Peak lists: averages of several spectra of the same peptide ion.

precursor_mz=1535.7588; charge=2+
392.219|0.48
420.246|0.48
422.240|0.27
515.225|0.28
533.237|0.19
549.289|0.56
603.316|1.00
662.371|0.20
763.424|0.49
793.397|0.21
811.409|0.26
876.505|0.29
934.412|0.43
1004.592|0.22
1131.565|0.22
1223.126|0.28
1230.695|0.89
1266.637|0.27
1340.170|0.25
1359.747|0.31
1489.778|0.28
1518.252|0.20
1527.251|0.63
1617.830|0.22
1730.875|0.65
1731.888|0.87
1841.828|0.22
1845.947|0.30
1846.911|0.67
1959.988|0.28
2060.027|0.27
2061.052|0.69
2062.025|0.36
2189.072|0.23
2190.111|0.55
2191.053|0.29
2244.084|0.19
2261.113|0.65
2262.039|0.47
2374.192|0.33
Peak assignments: 420.25 = y4, 549.29 = y5 +E, 662.37 = y6 +I, 763.42 = y7 +T, 876.51 = y8 +L, 1004.59 = y9 +K, 1230.70 = y11 +PE, 1359.75 = y12 +E, 1730.88 = y15 +NQE, 1845.95 = y16 +D, 2060.03 = y18 +TL, 2189.07 = y19 +E, 811.41 = b8, 793.40 = b8-H2O, 1527.25 = parent-NH3 2+, 1731.89 = y15 isotope, 2190.11 = y19 isotope
Call: FSSAFSALAETLDNQEEPEKLTIESSVK
Probability: 90%
Modified residues: none
Monoisotopic mass: 3069.5030 Da
Cleavages seen: 13 of 27

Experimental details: The sample originates from Escherichia coli. MS/MS fragmentation: HCD.